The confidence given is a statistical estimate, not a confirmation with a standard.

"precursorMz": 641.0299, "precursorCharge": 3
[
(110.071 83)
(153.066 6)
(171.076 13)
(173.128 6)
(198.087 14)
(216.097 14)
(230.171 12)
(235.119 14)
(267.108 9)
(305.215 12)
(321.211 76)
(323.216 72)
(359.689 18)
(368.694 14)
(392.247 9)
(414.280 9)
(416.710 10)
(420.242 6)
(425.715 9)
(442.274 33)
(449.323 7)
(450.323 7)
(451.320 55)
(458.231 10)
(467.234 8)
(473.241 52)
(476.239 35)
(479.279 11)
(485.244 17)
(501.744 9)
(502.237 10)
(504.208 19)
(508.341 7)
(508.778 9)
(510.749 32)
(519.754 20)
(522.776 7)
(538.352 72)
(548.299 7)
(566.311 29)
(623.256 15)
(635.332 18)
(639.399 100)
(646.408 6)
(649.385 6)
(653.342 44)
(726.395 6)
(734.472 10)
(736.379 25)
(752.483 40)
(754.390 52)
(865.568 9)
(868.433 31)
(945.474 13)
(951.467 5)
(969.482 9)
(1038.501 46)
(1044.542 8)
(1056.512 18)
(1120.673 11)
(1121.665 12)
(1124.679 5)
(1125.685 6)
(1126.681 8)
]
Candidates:
#1 [+304.2071]-SSSSTNTSLLTSK[+304.2071] 99%
Calculated mass: 1920.0661 Da
Precursor mass error: +0.9 ppm
Intensity explained: 47%
Bond coverage: 12 of 12
Species: Homo sapiens
Precursor neutral mass: 1920.068 Da
Order not fixed by the main ion series: none
Peak labels: 639.399 (y3); 538.352 (y2); 451.320 (y1); 754.390 (b5); 1038.501 (b8-H2O); 653.342 (b4); 752.483 (y4); 868.433 (b6); 566.311 (b3); 736.379 (b5-H2O); 1056.512 (b8); 635.332 (b4-H2O); 216.097 (int. TN); 198.087 (int. TN-H2O); 305.215 (whole tag); 479.279 (b2); 734.472 (y4-H2O); 969.482 (b7); 392.247 (b1); 865.568 (y5); 548.299 (b3-H2O); 726.395 (a5); 951.467 (b7-H2O)

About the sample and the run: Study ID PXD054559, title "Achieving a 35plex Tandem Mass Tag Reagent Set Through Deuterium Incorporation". The sample analysed here came from Homo sapiens. Sample conditions: material: cells. For digestion, trypsin was used. Fragmentation: HCD.